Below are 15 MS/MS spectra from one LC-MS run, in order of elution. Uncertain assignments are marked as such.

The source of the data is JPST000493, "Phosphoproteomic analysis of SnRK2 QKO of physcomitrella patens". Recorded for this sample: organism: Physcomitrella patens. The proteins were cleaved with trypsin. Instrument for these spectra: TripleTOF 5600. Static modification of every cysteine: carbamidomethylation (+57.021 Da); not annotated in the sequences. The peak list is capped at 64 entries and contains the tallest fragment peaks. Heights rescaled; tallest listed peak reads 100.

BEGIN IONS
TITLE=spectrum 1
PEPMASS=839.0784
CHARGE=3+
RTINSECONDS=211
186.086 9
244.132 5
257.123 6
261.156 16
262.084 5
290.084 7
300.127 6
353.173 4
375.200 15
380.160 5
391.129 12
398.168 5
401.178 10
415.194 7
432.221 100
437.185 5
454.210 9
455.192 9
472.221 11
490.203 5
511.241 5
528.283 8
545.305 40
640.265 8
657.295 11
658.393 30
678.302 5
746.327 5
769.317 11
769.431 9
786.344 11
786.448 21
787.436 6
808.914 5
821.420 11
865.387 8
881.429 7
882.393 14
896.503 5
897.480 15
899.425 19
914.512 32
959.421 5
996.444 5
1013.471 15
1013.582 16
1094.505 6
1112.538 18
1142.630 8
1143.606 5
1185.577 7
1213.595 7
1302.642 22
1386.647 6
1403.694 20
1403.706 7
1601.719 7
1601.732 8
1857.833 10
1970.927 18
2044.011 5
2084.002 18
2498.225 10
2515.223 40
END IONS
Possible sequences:
* GQNTAGQEINVTCEVQQLLGNNK [high, 99%]
Calculated mass: 2514.2133 Da; Precursor error: +0.0 ppm
Peak identities: b2 at 186.086 | y2-NH3 at 244.132 | int. QQ at 257.123 | y2 at 261.156 | int. TC at 262.084 | b3 at 300.127 | y3 at 375.200 | int. TCE at 391.129 | b4 at 401.178 | y4-NH3 at 415.194 | y4 at 432.221 | b5-H2O at 454.210 | b5-NH3 at 455.192 | b5 at 472.221 | y5-NH3 at 528.283 | y5 at 545.305 | b7-NH3 at 640.265 | b7 at 657.295 | y6 at 658.393 | b8-NH3 at 769.317 | y7-NH3 at 769.431 | b8 at 786.344 | y7 at 786.448 | y14^2+ at 808.914 | b9-NH3 at 882.393 | y8-NH3 at 897.480 | b9 at 899.425 | y8 at 914.512 | b10-NH3 at 996.444 | b10 at 1013.471 | y9 at 1013.582 | b11-H2O at 1094.505 | b11 at 1112.538 | y10 at 1142.630 | b12 at 1213.595 | y11 at 1302.642 | y12-NH3 at 1386.647 | y12 at 1403.694 | b15 at 1601.719 | b17 at 1857.833 | b18 at 1970.927 | y18 at 2044.011 | b19 at 2084.002 | precursor at 2515.223

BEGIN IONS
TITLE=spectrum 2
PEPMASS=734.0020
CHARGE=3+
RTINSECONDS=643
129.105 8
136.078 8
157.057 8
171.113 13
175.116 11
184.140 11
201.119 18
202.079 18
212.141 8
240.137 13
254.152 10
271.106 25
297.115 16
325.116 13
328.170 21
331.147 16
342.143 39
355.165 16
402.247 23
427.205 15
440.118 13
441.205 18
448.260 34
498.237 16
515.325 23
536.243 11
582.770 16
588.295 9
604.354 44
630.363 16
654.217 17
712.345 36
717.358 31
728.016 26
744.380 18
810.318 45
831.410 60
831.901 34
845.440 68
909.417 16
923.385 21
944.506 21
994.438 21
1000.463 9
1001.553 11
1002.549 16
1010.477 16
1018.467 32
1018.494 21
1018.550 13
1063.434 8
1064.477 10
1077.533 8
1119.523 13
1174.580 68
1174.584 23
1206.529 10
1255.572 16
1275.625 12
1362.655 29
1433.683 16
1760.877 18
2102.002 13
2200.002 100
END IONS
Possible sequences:
* SNS(ph)AVDIASTPTEDQPGFKR [medium, 75%]
* S(ph)NSAVDIASTPTEDQPGFKR [very low, 25%]
Peak identities (first sequence): y1 at 175.116 | b2 at 202.079 | y4^2+ at 254.152 | b3-H3PO4 at 271.106 | b4-H3PO4 at 342.143 | b4 at 440.118 | b5-H3PO4 at 441.205 | y5 at 604.354 | b6 at 654.217 | y13^2+ at 717.358 | y15^2+ at 831.410 | y9 at 1077.533 | y10 at 1174.584 | b13-H3PO4 at 1255.572 | y11 at 1275.625 | y12 at 1362.655 | y13 at 1433.683 | y16 at 1760.877
Likely co-fragmented peptide: AVCVVHNETSTGVTNDIGAVR, charge 3, m/z 733.70; its peaks: b2 at 171.113 | y4 at 402.247 | y5 at 515.325 | y8 at 845.440 | b8 at 909.417

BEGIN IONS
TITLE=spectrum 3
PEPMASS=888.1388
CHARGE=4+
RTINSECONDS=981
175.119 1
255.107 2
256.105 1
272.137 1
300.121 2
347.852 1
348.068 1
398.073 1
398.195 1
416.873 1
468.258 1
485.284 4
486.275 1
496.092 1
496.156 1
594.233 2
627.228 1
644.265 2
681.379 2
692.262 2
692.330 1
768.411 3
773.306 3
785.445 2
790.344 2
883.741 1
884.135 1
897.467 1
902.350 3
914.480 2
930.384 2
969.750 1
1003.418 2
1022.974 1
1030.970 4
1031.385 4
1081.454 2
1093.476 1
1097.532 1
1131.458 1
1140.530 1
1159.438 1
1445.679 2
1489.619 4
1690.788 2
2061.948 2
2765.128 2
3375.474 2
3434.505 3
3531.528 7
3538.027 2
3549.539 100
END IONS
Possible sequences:
* DRENEEEEQSSRPGSESSAGSGSGGEESGRPVNR [fairly high, 90%]
Calculated mass: 3548.5232 Da; Precursor error: +0.8 ppm
Peak identities: y1 at 175.119 | b2-NH3 at 255.107 | b2 at 272.137 | y4-NH3 at 468.258 | y4 at 485.284 | b5-NH3 at 627.228 | b5 at 644.265 | y6-NH3 at 681.379 | y7-NH3 at 768.411 | b6 at 773.306 | y7 at 785.445 | y8-NH3 at 897.467 | b7 at 902.350 | y8 at 914.480 | b16^2+ at 930.384 | y22^2+ at 1030.970 | b8 at 1031.385 | b20^2+ at 1081.454 | y32^3+ at 1093.476 | a9 at 1131.458 | y11-NH3 at 1140.530 | b9 at 1159.438 | y15 at 1445.679 | b12 at 1489.619 | y18 at 1690.788 | b27 at 2765.128 | b33 at 3375.474 | y33 at 3434.505 | precursor at 3549.539

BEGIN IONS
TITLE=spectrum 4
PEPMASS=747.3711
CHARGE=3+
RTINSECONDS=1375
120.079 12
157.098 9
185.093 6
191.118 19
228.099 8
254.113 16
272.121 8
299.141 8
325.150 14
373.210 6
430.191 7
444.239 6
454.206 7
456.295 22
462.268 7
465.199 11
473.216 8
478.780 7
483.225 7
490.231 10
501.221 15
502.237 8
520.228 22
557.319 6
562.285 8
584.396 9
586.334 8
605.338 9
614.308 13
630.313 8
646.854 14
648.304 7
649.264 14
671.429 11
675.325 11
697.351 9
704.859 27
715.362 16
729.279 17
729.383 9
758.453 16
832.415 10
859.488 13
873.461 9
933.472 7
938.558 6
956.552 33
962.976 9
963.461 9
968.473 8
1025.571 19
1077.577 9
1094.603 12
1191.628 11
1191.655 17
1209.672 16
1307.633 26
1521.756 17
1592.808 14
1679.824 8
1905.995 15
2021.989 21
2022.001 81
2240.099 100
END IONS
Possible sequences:
* AFPSSASAITPSS(ph)PTSSKPALR [high, 98%]
Calculated mass: 2239.0886 Da; Precursor error: +1.3 ppm
Peak identities: F immonium at 120.079 | a2 at 191.118 | int. SAIT at 373.210 | int. PSSAS at 430.191 | y4 at 456.295 | y9^2+ at 478.780 | b5 at 490.231 | y10^2+ at 562.285 | y5 at 584.396 | y12-H3PO4^2+ at 605.338 | b7 at 648.304 | y6 at 671.429 | y13^2+ at 704.859 | y7 at 758.453 | b9 at 832.415 | y8 at 859.488 | b10 at 933.472 | y9-H2O at 938.558 | y9 at 956.552 | y19^2+ at 962.976 | y10-H3PO4 at 1025.571 | y12-H3PO4 at 1209.672 | y12 at 1307.633 | y14 at 1521.756 | y15 at 1592.808 | y16 at 1679.824 | y20 at 2021.989 | precursor at 2240.099

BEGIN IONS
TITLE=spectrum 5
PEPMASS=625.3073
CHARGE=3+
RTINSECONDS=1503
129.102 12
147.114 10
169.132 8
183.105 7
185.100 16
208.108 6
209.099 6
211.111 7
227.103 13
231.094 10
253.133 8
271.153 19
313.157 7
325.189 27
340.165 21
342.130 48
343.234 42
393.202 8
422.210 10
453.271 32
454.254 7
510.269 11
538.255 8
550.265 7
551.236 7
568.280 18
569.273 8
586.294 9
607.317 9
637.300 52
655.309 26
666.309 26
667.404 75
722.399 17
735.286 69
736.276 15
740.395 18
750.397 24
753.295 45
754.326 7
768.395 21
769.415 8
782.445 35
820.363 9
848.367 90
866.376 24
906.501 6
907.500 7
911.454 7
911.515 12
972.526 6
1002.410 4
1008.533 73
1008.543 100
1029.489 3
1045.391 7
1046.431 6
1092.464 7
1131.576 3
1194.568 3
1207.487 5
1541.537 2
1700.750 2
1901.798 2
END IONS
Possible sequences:
* RNS(ph)IDSLPEDPVQPVK [fairly high, 95%]
Calculated mass: 1872.8983 Da; Precursor error: +1.0 ppm
Peak identities: y1-H2O at 129.102 | y1 at 147.114 | int. PE at 227.103 | b2 at 271.153 | int. PVQ at 325.189 | int. PED at 342.130 | y3 at 343.234 | int. PEDPV at 538.255 | b4 at 551.236 | b5-H3PO4 at 568.280 | b6-H3PO4 at 655.309 | int. PEDPVQ at 666.309 | y6 at 667.404 | b6-H2O at 735.286 | b6-NH3 at 736.276 | b6 at 753.295 | b7-H3PO4 at 768.395 | y7 at 782.445 | b7-H2O at 848.367 | b7 at 866.376 | y9 at 1008.533 | b9 at 1092.464 | b10 at 1207.487 | y15-NH3 at 1700.750

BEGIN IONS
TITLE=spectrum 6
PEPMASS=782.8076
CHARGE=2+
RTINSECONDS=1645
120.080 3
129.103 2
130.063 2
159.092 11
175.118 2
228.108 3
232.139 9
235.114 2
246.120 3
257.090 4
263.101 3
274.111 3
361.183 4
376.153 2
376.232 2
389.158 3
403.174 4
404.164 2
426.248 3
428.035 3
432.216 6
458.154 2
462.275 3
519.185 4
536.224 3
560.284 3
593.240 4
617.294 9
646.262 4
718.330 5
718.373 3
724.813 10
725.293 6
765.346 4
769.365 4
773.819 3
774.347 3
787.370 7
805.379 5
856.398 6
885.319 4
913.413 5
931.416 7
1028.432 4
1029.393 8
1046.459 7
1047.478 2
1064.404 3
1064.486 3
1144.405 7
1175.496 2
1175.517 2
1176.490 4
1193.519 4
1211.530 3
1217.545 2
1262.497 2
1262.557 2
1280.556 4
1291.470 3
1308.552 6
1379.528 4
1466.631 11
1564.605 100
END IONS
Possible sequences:
* WSFDGS(ph)STGQAEGR [medium, 80%]
* WSFDGSS(ph)TGQAEGR [very low, 15%]
Peak identities (first sequence): F immonium at 120.080 | W immonium at 159.092 | y1 at 175.118 | y2 at 232.139 | a2 at 246.120 | y3 at 361.183 | b3-H2O at 403.174 | y4 at 432.216 | b4 at 536.224 | y5 at 560.284 | b5 at 593.240 | y6 at 617.294 | y12^2+ at 646.262 | y8-H2O at 787.370 | y8 at 805.379 | y10-H3PO4 at 931.416 | y10 at 1029.393 | y11-H3PO4 at 1046.459 | y11 at 1144.405 | y12-H3PO4 at 1193.519 | y13-H3PO4 at 1280.556 | y12 at 1291.470 | precursor at 1564.605

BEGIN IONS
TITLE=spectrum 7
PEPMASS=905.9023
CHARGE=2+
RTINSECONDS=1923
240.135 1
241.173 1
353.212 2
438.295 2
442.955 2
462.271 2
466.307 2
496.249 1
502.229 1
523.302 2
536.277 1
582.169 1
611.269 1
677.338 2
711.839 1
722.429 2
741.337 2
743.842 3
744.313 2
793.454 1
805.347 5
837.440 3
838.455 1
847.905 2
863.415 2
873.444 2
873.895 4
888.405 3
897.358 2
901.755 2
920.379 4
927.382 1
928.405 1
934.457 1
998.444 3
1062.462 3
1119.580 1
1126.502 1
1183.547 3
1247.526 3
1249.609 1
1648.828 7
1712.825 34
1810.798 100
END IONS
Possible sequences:
* ILS(ph)GLGQAADGHM(ox)AM(ox)AR [fairly high, 90%]
Calculated mass: 1809.7903 Da; Precursor error: -0.1 ppm
Peak identities: b4-H3PO4 at 353.212 | b5-H3PO4 at 466.307 | y5 at 611.269 | b8-H3PO4 at 722.429 | y15-H3PO4^2+ at 743.842 | b9-H3PO4 at 793.454 | y7 at 805.347 | b9-H2O at 873.444 | y8 at 920.379 | y10 at 1062.462 | b12-NH3 at 1183.547 | y12 at 1247.526 | b13-H3PO4 at 1249.609

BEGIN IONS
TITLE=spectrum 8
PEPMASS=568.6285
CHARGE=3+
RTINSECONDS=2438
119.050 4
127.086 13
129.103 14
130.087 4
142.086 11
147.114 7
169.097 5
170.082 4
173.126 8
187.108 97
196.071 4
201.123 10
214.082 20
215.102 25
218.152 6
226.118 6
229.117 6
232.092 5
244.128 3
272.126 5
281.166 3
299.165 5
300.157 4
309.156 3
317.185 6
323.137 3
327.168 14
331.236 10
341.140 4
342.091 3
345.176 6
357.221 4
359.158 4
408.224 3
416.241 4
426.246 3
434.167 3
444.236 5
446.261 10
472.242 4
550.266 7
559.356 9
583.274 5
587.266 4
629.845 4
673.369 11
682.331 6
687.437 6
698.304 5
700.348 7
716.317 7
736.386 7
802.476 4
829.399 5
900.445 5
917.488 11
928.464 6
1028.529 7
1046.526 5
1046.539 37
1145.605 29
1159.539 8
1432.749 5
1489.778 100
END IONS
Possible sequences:
* DVGSSLVEDDKIDLAK [high, 99%]
Calculated mass: 1702.8625 Da; Precursor error: +0.7 ppm
Peak identities: y1-H2O at 129.103 | y1-NH3 at 130.087 | y1 at 147.114 | a2 at 187.108 | y2-NH3 at 201.123 | int. GSS-H2O at 214.082 | b2 at 215.102 | y2 at 218.152 | int. VE at 229.117 | int. GSS at 232.092 | a3 at 244.128 | b3 at 272.126 | int. DLA at 300.157 | y3 at 331.236 | b4-H2O at 341.140 | int. GSSL at 345.176 | b4 at 359.158 | y4 at 446.261 | int. DDKI at 472.242 | y5 at 559.356 | y11^2+ at 629.845 | y12^2+ at 673.369 | y6 at 687.437 | y14-H2O^2+ at 736.386 | y7 at 802.476 | y8 at 917.488 | y9-H2O at 1028.529 | y9 at 1046.539 | y10 at 1145.605 | y13 at 1432.749 | y14 at 1489.778

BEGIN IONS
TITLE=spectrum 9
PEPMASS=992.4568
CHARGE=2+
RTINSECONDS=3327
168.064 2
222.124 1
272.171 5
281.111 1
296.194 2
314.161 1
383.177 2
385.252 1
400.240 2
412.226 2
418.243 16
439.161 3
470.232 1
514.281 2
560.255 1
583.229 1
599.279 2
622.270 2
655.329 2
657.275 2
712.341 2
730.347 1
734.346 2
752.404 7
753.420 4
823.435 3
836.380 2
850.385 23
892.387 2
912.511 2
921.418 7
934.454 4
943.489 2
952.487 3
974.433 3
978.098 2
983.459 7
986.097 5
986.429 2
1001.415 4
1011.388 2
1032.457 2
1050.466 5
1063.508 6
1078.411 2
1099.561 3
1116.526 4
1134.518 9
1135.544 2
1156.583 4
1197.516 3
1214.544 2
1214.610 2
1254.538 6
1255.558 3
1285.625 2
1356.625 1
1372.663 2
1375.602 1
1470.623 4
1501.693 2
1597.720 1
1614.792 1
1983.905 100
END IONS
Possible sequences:
* LSIAESEGFEAPGSVAS(ph)PR [high, 98%]
Calculated mass: 1982.8987 Da; Precursor error: +0.2 ppm
Peak identities: y2 at 272.171 | b3-H2O at 296.194 | b4 at 385.252 | y4-H3PO4 at 412.226 | b5 at 514.281 | y11^2+ at 599.279 | b7-H2O at 712.341 | b7 at 730.347 | y8-H3PO4 at 752.404 | y9-H3PO4 at 823.435 | y8 at 850.385 | y17^2+ at 892.387 | y9 at 921.418 | b9 at 934.454 | y10-H3PO4 at 952.487 | precursor-H2O^2+ at 983.459 | y10-H2O at 1032.457 | y10 at 1050.466 | b10 at 1063.508 | y11-H3PO4 at 1099.561 | b11-H2O at 1116.526 | b11 at 1134.518 | y12-H3PO4 at 1156.583 | y11 at 1197.516 | y12 at 1254.538 | y13-H3PO4 at 1285.625 | y14-H3PO4 at 1372.663 | y14 at 1470.623 | y15-H3PO4 at 1501.693 | b17-H3PO4 at 1614.792 | precursor at 1983.905

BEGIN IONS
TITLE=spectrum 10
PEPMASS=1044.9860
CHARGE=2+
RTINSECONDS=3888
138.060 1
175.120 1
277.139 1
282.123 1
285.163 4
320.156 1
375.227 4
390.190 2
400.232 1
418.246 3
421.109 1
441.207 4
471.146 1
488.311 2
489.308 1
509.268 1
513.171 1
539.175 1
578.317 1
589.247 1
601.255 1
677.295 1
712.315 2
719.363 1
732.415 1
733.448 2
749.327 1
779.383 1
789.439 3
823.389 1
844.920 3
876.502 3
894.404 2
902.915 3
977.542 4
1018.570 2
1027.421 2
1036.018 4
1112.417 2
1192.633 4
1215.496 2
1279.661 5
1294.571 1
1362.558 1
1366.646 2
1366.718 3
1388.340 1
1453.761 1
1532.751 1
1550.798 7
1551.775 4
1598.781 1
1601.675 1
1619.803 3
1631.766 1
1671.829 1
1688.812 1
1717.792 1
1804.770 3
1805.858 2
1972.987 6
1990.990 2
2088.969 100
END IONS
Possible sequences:
* NAVSS(ph)PSSSSQTSGPFLSLR [fairly high, 95%]
Calculated mass: 2087.9525 Da; Precursor error: +2.4 ppm
Peak identities: y1 at 175.120 | b5-H3PO4 at 441.207 | y4 at 488.311 | b8-H3PO4 at 712.315 | y8 at 876.502 | y17-NH3^2+ at 894.404 | y17^2+ at 902.915 | y9 at 977.542 | b11 at 1112.417 | y11 at 1192.633 | y12 at 1279.661 | y13 at 1366.718 | y14 at 1453.761 | y15-H2O at 1532.751 | y15 at 1550.798 | b16 at 1601.675 | y16-H3PO4 at 1619.803 | y16 at 1717.792 | precursor at 2088.969

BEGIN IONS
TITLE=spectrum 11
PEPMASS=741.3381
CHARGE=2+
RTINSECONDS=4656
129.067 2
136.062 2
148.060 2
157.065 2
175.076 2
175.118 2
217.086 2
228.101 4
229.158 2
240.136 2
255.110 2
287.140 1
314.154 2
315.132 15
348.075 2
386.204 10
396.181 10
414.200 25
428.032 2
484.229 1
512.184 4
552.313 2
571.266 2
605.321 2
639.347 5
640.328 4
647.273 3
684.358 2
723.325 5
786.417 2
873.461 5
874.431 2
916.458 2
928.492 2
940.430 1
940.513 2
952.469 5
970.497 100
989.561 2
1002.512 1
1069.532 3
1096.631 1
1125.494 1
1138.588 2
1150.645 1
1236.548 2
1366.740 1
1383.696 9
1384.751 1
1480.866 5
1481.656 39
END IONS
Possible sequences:
* SSAS(ph)VPSFSTYLR [high, 98%]
Calculated mass: 1480.6599 Da; Precursor error: +1.2 ppm
Peak identities: y1 at 175.118 | b3-H2O at 228.101 | b4-H3PO4 at 315.132 | b5-H3PO4 at 414.200 | b5 at 512.184 | y4 at 552.313 | y11-H3PO4^2+ at 605.321 | y5 at 639.347 | y6 at 786.417 | y7 at 873.461 | y8 at 970.497 | y10-H3PO4 at 1138.588 | y10 at 1236.548

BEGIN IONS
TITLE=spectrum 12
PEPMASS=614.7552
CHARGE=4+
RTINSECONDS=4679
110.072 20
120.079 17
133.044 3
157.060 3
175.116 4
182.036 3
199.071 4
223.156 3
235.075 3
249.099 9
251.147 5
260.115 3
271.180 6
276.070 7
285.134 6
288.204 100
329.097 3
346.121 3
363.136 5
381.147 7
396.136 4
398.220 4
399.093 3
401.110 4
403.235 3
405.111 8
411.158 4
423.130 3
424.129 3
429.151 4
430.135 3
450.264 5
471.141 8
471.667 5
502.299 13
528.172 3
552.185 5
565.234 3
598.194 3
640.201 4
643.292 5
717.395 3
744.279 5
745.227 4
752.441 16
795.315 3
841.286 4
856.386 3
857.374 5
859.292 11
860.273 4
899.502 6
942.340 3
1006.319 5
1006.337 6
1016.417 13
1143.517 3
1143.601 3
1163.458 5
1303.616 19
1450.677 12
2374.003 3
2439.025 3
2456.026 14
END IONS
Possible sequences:
* NEHM(ox)SEDM(ox)FCDEFHLVDLR [high, 99%]
Calculated mass: 2454.9879 Da; Precursor error: +1.6 ppm
Peak identities: H immonium at 110.072 | F immonium at 120.079 | C(cam) immonium at 133.044 | y1 at 175.116 | int. M(ox)S at 235.075 | y2-NH3 at 271.180 | int. FH at 285.134 | y2 at 288.204 | b3-H2O at 363.136 | b3 at 381.147 | int. FHL at 398.220 | y3 at 403.235 | int. CDE at 405.111 | y7^2+ at 450.264 | y4 at 502.299 | b5-NH3 at 598.194 | y10-H2O^2+ at 643.292 | y6 at 752.441 | b7-H2O at 841.286 | b7 at 859.292 | y7 at 899.502 | b8 at 1006.319 | y9 at 1143.601 | y10 at 1303.616 | y11 at 1450.677

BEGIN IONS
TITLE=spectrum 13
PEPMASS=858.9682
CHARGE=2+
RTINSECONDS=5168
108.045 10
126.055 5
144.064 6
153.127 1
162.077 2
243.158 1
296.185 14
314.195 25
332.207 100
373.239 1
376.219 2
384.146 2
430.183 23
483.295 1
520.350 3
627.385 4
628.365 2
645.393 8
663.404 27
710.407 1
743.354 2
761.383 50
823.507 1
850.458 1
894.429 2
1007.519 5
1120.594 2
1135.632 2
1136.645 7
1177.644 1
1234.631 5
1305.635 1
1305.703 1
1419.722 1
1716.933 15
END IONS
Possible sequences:
* ALINAGGIIEQNFTAGK [fairly high, 90%]
Calculated mass: 1715.9206 Da; Precursor error: +0.7 ppm
Peak identities: y4 at 376.219 | b5 at 483.295 | b8 at 710.407 | b9 at 823.507 | precursor-NH3^2+ at 850.458 | y8 at 894.429 | y9 at 1007.519 | y10 at 1120.594 | y11 at 1177.644 | y12 at 1234.631 | y13 at 1305.703 | y14 at 1419.722 | precursor at 1716.933

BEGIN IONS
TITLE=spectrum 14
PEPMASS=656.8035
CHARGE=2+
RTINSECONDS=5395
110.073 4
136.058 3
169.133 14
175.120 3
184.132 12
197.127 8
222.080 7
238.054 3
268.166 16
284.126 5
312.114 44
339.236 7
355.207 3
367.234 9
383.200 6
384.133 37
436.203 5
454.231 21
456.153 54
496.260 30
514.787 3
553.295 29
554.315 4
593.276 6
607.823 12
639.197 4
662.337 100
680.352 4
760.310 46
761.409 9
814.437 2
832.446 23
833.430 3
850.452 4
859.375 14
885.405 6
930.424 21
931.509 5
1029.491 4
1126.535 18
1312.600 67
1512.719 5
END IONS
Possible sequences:
* ADPVAVPS(ph)PSHR [high, 98%]
Calculated mass: 1311.5973 Da; Precursor error: -3.7 ppm
Peak identities: H immonium at 110.073 | int. PV-CO at 169.133 | y1 at 175.120 | int. PV at 197.127 | int. PVA at 268.166 | b3 at 284.126 | int. PVAV at 367.234 | b5 at 454.231 | y4 at 496.260 | y10-H3PO4^2+ at 514.787 | b6 at 553.295 | precursor-H3PO4^2+ at 607.823 | y6-H3PO4 at 662.337 | y6 at 760.310 | y7-H3PO4 at 761.409 | y8-H3PO4 at 832.446 | y7 at 859.375 | y8 at 930.424 | y9-H3PO4 at 931.509 | y9 at 1029.491 | y10 at 1126.535 | precursor at 1312.600

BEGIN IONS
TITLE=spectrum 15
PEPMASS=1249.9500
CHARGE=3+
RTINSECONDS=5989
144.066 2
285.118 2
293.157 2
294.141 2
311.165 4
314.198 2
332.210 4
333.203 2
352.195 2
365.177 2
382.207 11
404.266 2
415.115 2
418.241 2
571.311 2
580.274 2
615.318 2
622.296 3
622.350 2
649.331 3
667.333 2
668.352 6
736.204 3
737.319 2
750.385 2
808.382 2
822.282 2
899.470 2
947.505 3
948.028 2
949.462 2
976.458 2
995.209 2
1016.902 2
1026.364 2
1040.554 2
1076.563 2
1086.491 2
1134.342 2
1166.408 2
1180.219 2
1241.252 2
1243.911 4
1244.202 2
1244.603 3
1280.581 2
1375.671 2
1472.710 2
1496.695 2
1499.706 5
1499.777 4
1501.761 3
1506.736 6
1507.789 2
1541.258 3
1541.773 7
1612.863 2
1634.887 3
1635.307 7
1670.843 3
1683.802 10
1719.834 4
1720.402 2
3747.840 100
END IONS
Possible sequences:
* NPVAPSTPPDTLNTGPKS(ph)PPSLPPDLQLVDSATESK [low, 60%]
* NPVAPSTPPDT(ph)LNTGPKSPPSLPPDLQLVDSATESK [very low, 10%]
* NPVAPSTPPDTLNT(ph)GPKSPPSLPPDLQLVDSATESK [very low, 10%]
* NPVAPSTPPDTLNTGPKSPPS(ph)LPPDLQLVDSATESK [very low, 10%]
Peak identities (first sequence): b3-H2O at 293.157 | b3-NH3 at 294.141 | b3 at 311.165 | b4-NH3 at 365.177 | b4 at 382.207 | y6 at 622.296 | b7-H2O at 649.331 | b7 at 667.333 | y7 at 737.319 | y14^2+ at 750.385 | y18^2+ at 947.505 | b10 at 976.458 | y14 at 1499.777 | y29^2+ at 1541.258 | b16-H2O at 1541.773 | y15 at 1612.863 | y31^2+ at 1635.307 | b17-NH3 at 1670.843 | y32^2+ at 1683.802 | precursor at 3747.840